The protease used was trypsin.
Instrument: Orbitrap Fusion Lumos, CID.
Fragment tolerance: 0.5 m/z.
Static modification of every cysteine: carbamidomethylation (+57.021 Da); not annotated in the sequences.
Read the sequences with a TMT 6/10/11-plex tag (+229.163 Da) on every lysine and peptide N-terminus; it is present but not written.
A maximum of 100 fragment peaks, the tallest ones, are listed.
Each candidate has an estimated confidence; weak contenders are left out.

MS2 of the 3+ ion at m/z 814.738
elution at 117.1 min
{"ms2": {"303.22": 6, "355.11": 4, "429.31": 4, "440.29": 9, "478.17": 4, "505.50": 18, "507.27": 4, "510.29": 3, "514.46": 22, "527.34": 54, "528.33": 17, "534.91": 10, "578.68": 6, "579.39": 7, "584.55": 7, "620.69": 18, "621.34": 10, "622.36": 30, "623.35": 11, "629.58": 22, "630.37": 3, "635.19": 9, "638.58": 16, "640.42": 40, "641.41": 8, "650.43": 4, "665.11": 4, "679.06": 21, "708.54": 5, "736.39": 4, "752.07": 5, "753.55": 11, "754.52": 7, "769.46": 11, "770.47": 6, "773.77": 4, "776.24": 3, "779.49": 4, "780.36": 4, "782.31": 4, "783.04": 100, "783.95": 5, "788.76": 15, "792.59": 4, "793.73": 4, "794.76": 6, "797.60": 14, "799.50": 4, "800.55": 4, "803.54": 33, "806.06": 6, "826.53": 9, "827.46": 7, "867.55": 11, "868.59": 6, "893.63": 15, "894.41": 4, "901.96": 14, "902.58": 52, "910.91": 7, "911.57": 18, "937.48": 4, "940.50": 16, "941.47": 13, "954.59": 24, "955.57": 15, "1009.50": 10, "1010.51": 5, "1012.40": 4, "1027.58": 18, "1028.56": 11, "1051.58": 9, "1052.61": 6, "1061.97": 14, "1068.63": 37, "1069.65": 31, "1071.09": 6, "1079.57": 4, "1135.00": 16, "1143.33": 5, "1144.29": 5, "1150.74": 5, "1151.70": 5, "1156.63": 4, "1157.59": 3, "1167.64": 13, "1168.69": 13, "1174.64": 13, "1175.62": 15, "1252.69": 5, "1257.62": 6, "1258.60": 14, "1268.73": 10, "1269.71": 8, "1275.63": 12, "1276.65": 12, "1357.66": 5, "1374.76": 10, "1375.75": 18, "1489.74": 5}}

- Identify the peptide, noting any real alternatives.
  YNDFGNSFTVNSNLISHQR
Reliability: secure

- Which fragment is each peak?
  - 303.22: y2
- 440.29: y3
- 527.34: y4
- 640.42: y5
- 753.55: y6
- 867.55: y7
- 954.59: y8
- 1068.63: y9
- 534.91: y9^2
- 1167.64: y10
- 584.55: y10^2
- 1268.73: y11
- 635.19: y11^2
- 708.54: y12^2
- 752.07: y13^2
- 507.27: b2
- 622.36: b3
- 769.46: b4
- 826.53: b5
- 940.50: b6
- 1027.58: b7
- 514.46: b7^2
- 1174.64: b8
- 1275.63: b9
- 638.58: b9^2
- 1374.76: b10
- 788.76: b12^2
- 901.96: b14^2
- 1135.00: b18^2
- 510.29: y4-NH3
- 1051.58: y9-NH3
- 1009.50: b7-H2O
- 1156.63: b8-H2O
- 1257.62: b9-H2O
- 1258.60: b9-NH3
- 629.58: b9-H2O^2
- 1357.66: b10-NH3
- 679.06: b10-H2O^2
- 779.49: b12-H2O^2
- 528.33: y4 iso1
- 641.41: y5 iso1
- 754.52: y6 iso1
- 770.47: b4 iso1
- 868.59: y7 iso1
- 941.47: b6 iso1
- 955.57: y8 iso1
- 1028.56: b7 iso1
- 1052.61: y9-NH3 iso1
- 1069.65: y9 iso1
- 1269.71: y11 iso1

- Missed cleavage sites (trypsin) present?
  No missed cleavages.

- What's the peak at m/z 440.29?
  Ion: y3. m/z: 440.29. Corresponds to the last 3 residues (HQR), charge 1+.

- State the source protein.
  Zinc finger protein 3 (ZNF3, P17036), residues 174 to 192.